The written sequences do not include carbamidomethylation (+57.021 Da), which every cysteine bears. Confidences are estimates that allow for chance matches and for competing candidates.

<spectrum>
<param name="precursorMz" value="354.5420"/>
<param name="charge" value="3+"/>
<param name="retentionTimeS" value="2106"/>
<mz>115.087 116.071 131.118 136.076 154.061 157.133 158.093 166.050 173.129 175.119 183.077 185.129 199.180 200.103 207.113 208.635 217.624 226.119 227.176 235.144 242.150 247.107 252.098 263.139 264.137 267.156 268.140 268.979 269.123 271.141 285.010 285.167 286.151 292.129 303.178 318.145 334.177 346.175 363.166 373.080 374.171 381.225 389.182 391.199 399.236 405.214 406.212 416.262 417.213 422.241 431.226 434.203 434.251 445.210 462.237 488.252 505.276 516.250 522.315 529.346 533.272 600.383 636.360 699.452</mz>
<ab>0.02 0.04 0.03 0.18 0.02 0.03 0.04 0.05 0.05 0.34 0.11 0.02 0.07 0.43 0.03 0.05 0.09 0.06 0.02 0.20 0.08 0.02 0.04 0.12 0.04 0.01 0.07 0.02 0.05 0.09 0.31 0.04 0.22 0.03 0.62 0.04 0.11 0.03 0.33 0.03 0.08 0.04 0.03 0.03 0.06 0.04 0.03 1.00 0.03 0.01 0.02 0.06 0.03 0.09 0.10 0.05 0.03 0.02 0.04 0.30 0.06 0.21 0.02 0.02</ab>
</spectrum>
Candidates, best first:
- AQYVALLQR, probability 99%
Modifications: none
Elemental formula: C48H80N14O13
Backbone bonds with an ion: 7 of 8
From protein: Left-right determination factor 1 (LEFTY1, O75610)
Location: 59-67
Order not shown by the fragments: A1-Q2
Peak assignments: 175.119: y1; 303.178: y2; 416.262: y3; 208.635: y3 2+; 529.346: y4; 600.383: y5; 699.452: y6; 200.103: b2; 363.166: b3; 462.237: b4; 533.272: b5; 158.093: y1-NH3; 285.167: y2-H2O; 286.151: y2-NH3; 399.236: y3-NH3; 183.077: b2-NH3; 445.210: b4-NH3; 516.250: b5-NH3; 505.276: a5; 157.133: internal AL-CO; 185.129: internal AL; 199.180: internal LL-CO; 227.176: internal LL; 235.144: internal YV-CO; 242.150: internal LQ; 263.139: internal YV; 264.137: internal QY-CO; 292.129: internal QY; 334.177: internal YVA; 391.199: internal QYV; 136.076: Y immonium

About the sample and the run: Material from Homo sapiens was analysed. The protease used was trypsin. Ions fragmented via HCD.